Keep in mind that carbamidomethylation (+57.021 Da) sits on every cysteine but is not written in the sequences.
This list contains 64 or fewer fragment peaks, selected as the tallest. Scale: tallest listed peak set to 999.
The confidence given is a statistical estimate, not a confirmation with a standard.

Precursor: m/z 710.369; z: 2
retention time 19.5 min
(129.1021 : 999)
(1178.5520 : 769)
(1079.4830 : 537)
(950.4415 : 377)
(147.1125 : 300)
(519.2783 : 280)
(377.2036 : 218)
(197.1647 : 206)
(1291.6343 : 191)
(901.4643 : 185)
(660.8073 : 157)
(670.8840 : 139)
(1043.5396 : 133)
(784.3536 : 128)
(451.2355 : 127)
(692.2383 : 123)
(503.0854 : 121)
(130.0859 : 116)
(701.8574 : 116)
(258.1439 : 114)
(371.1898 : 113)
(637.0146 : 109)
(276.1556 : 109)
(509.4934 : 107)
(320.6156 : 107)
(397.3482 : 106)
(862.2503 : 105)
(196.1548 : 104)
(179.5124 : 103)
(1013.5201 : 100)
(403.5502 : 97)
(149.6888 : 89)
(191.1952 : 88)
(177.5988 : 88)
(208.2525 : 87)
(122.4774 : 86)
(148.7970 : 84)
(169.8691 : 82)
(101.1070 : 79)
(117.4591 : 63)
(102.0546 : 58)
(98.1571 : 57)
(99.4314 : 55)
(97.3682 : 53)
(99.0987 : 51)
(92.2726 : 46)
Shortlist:
* KIVENTTDAATEK: very strong, 99%
Formula: C59H102N16O24
Explained intensity: 62%
Cleavages seen: 8 of 12
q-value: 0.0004
Termini: one end was not made by the enzyme
Order taken from the database: N5-D8
Assigned peaks:
* 147.11 = y1
* 276.16 = y2
* 377.20 = y3
* 519.28 = y5
* 950.44 = y9
* 1079.48 = y10
* 1178.55 = y11
* 1291.63 = y12
* 901.46 = b8
* 451.24 = b8^2
* 1043.54 = b10
* 129.10 = y1-H2O
* 130.09 = y1-NH3
* 258.14 = y2-H2O
* 101.11 = a1
* 701.86 = prec-NH3^2
* 102.05 = immonium E

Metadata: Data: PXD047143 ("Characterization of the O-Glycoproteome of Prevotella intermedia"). Sample from Prevotella intermedia ATCC 25611 = DSM 20706. Conditions of this sample: strain: ATCC 25611. Enzyme used for proteolysis: trypsin. Source instrument: Orbitrap Fusion Lumos.